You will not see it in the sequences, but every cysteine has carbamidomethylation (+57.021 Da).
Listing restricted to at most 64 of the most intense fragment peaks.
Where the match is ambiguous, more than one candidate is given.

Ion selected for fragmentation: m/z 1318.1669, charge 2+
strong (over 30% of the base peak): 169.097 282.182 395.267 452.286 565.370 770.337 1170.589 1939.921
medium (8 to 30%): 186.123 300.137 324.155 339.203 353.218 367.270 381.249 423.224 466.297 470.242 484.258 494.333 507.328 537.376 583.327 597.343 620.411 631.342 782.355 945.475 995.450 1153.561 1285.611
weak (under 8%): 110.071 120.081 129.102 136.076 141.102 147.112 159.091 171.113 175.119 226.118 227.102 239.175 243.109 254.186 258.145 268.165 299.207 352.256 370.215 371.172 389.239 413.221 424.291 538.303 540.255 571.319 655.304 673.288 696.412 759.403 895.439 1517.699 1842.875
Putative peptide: VAMPALLPPEVTMDPQWQNQIEK
Reliability: 0.99
Precursor mass error: +0.3 ppm; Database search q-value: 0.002; Species: Spodoptera frugiperda; Termini: one end was not made by the enzyme; Order not fixed by the main ion series: V1-A2, M3-A5, P9-V11, T12-M13, P15-Q16, N19-Q20, I21-E22
Annotation: 147.11: y1 +K, 389.24: y3 +IE, 631.34: y5 +NQ, 759.40: y6 +Q, 945.48: y7 +W, 1170.59: y9 +PQ, 1285.61: y10 +D, 1517.70: y12 +TM, 1842.88: y15 +PEV, 1939.92: y16 +P, 171.11: b2 +VA, 470.24: b5 +MPA, 583.33: b6 +L, 696.41: b7 +L, 129.10: y1-H2O, 258.15: y2-H2O, 1153.56: y9-NH3, 282.18: int(PAL), 300.14: int(AMP), 324.16: int(PPE), 371.17: int(AMPA), 395.27: int(PALL), 413.22: int(MPAL), 423.22: int(PPEV), 540.26: int(PQWQ), 673.29: int(PEVTMD), 782.36: int(PQWQNQ), 159.09: W immonium

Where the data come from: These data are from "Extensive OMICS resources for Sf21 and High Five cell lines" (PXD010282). Species in the dataset: Spodoptera frugiperda and Trichoplusia ni. The sample: strain: Sf21; material: cells; extract: tryptic peptides, high pH reversed-phase prefractionated; method: MaxQuant Andromeda peak list, HCD FTMS. Cleaved with trypsin. The peak lists were processed by MaxQuant, which moves fragments of known charge to their 1+ m/z.